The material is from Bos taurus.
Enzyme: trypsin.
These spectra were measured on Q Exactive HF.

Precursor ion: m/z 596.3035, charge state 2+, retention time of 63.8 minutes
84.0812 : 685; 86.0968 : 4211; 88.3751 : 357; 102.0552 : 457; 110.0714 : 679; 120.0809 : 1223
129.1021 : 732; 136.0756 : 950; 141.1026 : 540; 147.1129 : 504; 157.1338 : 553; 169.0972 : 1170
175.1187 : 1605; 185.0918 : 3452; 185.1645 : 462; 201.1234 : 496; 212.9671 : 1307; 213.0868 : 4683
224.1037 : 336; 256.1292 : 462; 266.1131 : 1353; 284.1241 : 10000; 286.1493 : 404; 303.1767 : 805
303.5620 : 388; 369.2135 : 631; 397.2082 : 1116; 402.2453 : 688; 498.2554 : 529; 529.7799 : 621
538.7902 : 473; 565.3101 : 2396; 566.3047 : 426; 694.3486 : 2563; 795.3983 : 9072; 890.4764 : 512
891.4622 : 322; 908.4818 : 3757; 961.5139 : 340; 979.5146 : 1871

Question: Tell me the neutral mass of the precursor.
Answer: Mass (neutral) 1190.592 Da, computed as (m/z − 1.00728) × 2.

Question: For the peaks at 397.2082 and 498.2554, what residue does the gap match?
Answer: Delta = 101.0472; match: threonine (T) (residue mass 101.0477).

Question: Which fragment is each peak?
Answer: y1 +R = 175.1187, y2 +Q = 303.1767, y3 +V = 402.2453, y4 +Y = 565.3101, y5 +E = 694.3486, y6 +T = 795.3983, y7 +L = 908.4818, y8 +A = 979.5146, y9++ +P = 538.7902, b2 +DP = 213.0868, b3 +A = 284.1241, b4 +L = 397.2082, b5 +T = 498.2554, y2-NH3 = 286.1493, y7-H2O = 890.4764, y7-NH3 = 891.4622, y8-H2O = 961.5139, y9-H2O++ = 529.7799, b3-H2O = 266.1131, a2 = 185.0918, a3 = 256.1292, a4 = 369.2135, PA-CO internal = 141.1026, PA internal = 169.0972, imm(L/I) = 86.0968, imm(E) = 102.0552, imm(Y) = 136.0756

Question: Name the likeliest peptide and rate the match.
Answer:
  DPALTEYVQR	high, 99%